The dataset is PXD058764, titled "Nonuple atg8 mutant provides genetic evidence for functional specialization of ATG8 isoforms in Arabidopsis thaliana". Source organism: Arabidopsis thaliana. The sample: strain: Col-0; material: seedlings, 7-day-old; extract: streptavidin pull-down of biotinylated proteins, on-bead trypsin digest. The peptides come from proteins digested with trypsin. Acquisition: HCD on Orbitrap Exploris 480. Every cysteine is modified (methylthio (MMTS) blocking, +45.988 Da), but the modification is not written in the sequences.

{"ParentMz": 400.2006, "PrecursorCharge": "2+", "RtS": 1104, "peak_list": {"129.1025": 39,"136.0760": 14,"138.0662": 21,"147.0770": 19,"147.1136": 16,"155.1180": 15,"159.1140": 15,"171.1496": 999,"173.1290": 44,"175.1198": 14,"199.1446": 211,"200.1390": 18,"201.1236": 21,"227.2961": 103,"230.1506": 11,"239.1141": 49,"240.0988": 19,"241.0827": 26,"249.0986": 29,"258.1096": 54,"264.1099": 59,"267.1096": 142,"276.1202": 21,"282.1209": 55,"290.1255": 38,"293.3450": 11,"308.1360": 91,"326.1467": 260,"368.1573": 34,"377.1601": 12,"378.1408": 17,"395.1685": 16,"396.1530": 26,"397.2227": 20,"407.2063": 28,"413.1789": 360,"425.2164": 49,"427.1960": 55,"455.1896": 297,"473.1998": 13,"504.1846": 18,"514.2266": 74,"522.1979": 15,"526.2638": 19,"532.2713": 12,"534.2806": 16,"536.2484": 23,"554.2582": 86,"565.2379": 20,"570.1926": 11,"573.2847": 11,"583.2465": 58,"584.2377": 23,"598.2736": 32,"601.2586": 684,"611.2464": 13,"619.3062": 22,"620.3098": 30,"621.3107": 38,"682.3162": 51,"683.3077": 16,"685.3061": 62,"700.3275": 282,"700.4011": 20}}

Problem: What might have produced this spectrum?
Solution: VVSTHEQ (0.99)

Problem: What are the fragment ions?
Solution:
147.0770 y1
171.1496 a2
199.1446 b2
239.1141 internal TH
249.0986 internal HE-H2O
258.1096 y2-H2O
267.1096 internal HE
276.1202 y2
308.1360 internal STH-H2O
326.1467 internal STH
368.1573 internal THE
395.1685 y3-H2O
396.1530 y3-NH3
413.1789 y3
425.2164 internal VSTH
455.1896 internal STHE
514.2266 y4
583.2465 y5-H2O
584.2377 y5-NH3
601.2586 y5
682.3162 y6-H2O
683.3077 y6-NH3
700.3275 y6

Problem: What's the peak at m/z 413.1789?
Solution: The signal at m/z 413.1789 is annotated y3: the last 3 residues (HEQ), charge 1+.

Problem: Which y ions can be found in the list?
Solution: y1, y2, y3, y4, y5 and y6.

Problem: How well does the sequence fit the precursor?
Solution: Theoretical m/z = 400.2009, thus error = -0.7 ppm.

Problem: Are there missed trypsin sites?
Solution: No.